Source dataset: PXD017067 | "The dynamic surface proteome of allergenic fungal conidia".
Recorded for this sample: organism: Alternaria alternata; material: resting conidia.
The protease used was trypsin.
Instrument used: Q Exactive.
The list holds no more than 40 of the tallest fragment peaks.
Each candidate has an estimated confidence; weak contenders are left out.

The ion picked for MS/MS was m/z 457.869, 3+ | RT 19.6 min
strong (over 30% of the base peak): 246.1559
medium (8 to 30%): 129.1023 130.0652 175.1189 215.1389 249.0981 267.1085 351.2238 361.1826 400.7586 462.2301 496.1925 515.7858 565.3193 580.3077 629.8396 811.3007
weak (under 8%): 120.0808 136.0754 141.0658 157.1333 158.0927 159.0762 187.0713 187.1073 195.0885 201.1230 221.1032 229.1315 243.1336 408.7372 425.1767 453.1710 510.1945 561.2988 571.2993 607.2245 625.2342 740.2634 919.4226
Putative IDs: {"ADEHGWDVTDAR": 0.99}
Theoretical neutral mass: 1370.5851 Da; Share of listed intensity explained: 62%; Bond coverage: 8 of 11; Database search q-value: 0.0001
Assigned peaks:
| m/z | ion |
|---|---|
| 175.1189 | y1 |
| 246.1559 | y2 |
| 361.1826 | y3 |
| 462.2301 | y4 |
| 561.2988 | y5 |
| 919.4226 | y8 |
| 187.0713 | b2 |
| 453.1710 | b4 |
| 510.1945 | b5 |
| 811.3007 | b7 |
| 158.0927 | y1-NH3 |
| 229.1315 | y2-NH3 |
| 159.0762 | a2 |
| 425.1767 | a4 |
| 195.0885 | int HG |
| 201.1230 | int VT |
| 249.0981 | int EH-H2O |
| 267.1085 | int EH |
| 496.1925 | int HGWD |